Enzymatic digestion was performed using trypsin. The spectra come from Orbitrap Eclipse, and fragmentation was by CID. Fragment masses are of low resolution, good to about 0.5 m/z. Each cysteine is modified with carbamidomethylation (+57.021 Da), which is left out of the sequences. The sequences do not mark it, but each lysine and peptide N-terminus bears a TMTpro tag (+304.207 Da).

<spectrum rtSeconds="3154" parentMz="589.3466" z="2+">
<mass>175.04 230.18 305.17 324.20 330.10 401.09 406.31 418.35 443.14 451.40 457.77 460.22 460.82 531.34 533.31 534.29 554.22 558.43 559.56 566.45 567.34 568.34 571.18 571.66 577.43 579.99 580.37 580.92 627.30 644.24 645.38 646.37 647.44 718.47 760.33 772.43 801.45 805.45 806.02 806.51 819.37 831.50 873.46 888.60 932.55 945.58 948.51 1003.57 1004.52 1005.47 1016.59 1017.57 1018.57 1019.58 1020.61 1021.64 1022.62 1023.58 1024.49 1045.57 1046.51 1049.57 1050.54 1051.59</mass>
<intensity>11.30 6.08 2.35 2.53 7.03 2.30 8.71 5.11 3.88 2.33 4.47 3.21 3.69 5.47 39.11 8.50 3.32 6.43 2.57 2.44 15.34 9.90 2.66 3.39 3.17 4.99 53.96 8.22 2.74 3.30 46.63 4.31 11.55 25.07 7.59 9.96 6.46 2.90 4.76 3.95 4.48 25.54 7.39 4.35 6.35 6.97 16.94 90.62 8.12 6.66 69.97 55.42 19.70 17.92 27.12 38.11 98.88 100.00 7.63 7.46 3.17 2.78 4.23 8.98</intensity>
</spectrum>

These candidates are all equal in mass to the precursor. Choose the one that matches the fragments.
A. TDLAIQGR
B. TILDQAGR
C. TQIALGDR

Answer: C
Totals of matched b and y ions: 4 for A, 5 for B and 13 for C.

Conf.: 0.99
Interpreted peaks:
1003.57,b7
580.37,precursor-H2O²⁺
831.50,b5
718.47,b4
647.44,b3
175.04,y1
772.43,y7
406.31,b1
534.29,b2
1004.52,b7 isotope
330.10,y3-NH3
531.34,y5
888.60,b6
443.14,y4-NH3
460.22,y4
627.30,y6-NH3